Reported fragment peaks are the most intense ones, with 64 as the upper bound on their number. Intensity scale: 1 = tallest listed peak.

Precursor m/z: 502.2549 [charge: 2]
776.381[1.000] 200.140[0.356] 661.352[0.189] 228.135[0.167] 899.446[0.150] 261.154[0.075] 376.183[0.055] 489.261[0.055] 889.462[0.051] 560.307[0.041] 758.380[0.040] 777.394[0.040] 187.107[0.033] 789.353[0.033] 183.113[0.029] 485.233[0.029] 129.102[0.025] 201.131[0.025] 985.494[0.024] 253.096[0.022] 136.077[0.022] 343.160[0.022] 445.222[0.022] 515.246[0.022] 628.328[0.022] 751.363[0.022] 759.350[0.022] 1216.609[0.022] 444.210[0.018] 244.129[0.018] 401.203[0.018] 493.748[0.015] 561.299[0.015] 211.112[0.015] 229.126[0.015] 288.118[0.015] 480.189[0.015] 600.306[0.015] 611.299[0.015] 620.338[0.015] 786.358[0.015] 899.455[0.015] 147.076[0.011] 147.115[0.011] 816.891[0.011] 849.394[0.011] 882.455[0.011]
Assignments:
  147.115 y1
  261.154 y2
  376.183 y3
  489.261 y4
  560.307 y5
  661.352 y6
  776.381 y7
  889.462 y8
  228.135 b2
  343.160 b3
  444.210 b4
  515.246 b5
  628.328 b6
  129.102 y1-H2O
  244.129 y2-NH3
  758.380 y7-H2O
  759.350 y7-NH3
  211.112 b2-NH3
  611.299 b6-NH3
  200.140 a2
  493.748 prec-NH3++
  288.118 internal DTA
  401.203 internal LDTA
Match: NLDTAIDNK (99%)
Modified residues: none
Elemental formula: C41H70N12O17
Explained intensity: 79%
Bonds covered: 8 of 8
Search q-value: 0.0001
Protein match: Polyadenylate-binding protein like (CEY00_Acc04954, A0A2R6RNT6)
Protein positions: 123-131
Species: Actinidia chinensis
Precursor neutral mass: 1002.495 Da
Stretches of unproven order: none

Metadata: Material from Actinidia chinensis was analysed. Sample details: material: extracellular vesicles from pollen; treatment: germinated pollen; medium: germination medium (10% sucrose, boric acid, calcium nitrate). Proteins were digested with trypsin. The experiment used TripleTOF 6600 as its mass spectrometer.